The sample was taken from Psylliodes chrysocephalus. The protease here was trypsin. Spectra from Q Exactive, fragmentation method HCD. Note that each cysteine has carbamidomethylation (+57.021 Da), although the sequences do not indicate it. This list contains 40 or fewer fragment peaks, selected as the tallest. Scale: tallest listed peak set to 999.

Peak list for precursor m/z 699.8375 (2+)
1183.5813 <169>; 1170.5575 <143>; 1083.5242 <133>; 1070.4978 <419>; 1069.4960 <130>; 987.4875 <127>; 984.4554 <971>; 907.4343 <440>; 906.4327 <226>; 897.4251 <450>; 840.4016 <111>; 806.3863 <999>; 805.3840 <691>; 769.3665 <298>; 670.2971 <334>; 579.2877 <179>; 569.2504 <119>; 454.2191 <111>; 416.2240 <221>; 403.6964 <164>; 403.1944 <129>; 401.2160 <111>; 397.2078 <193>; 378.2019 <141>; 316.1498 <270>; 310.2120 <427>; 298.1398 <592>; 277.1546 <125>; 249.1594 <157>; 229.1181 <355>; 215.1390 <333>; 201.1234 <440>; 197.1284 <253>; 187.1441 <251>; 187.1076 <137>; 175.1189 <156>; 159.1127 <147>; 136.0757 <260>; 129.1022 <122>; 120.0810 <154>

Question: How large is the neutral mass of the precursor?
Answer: Result 1397.660 Da; calc: (m/z − 1.00728) × 2.

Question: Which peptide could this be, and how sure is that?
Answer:
  DLSVSGAVTACYR: very high, 99%

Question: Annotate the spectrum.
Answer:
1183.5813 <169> ?; 1170.5575 <143> y11; 1083.5242 <133> y10; 1070.4978 <419> ?; 1069.4960 <130> ?; 987.4875 <127> ?; 984.4554 <971> y9; 907.4343 <440> ?; 906.4327 <226> ?; 897.4251 <450> y8; 840.4016 <111> y7; 806.3863 <999> ?; 805.3840 <691> ?; 769.3665 <298> y6; 670.2971 <334> y5; 579.2877 <179> ?; 569.2504 <119> y4; 454.2191 <111> ?; 416.2240 <221> ?; 403.6964 <164> ?; 403.1944 <129> ?; 401.2160 <111> ?; 397.2078 <193> b4-H2O; 378.2019 <141> ?; 316.1498 <270> b3; 310.2120 <427> ?; 298.1398 <592> b3-H2O; 277.1546 <125> ?; 249.1594 <157> ?; 229.1181 <355> b2; 215.1390 <333> ?; 201.1234 <440> a2; 197.1284 <253> ?; 187.1441 <251> ?; 187.1076 <137> internal SV; 175.1189 <156> y1; 159.1127 <147> internal SV-CO; 136.0757 <260> imm(Y); 129.1022 <122> ?; 120.0810 <154> ?

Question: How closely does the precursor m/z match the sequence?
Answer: The error is -0.3 ppm, given a calculated m/z of 699.8377.

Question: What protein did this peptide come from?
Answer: Large ribosomal subunit protein eL20 (PSYICH_LOCUS14733, A0A9P0D837), residues 241 to 253.

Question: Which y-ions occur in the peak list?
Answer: y1, y4, y5, y6, y7, y8, y9, y10 and y11.

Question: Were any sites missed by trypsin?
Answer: No missed sites.